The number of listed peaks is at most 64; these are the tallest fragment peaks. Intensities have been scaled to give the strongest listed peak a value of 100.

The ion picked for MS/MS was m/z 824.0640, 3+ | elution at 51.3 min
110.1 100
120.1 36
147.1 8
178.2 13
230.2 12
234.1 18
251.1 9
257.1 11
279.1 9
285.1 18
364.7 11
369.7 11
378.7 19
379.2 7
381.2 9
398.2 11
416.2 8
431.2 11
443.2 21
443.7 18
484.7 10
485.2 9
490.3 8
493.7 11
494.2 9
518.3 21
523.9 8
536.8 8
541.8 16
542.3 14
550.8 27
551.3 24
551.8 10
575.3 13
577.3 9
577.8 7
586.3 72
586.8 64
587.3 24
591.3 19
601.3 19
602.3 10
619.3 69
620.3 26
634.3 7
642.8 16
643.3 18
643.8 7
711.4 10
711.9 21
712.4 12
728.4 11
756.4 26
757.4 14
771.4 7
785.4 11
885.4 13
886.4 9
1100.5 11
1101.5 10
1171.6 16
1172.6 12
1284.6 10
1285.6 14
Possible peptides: no reliable match
Precursor neutral mass: 2469.170 Da

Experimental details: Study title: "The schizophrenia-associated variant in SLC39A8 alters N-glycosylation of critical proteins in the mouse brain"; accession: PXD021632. The sample material stems from Mus musculus. Recorded for this sample: material: cerebral cortex; time: adult; extract: N-glycopeptides (HILIC and multi-lectin enrichment, PNGase F deglycosylated); fraction: 14. Digestion was done with trypsin. Fragmentation by HCD; spectra measured on Orbitrap Fusion Lumos. Expect fragment mass errors of up to 0.5 m/z.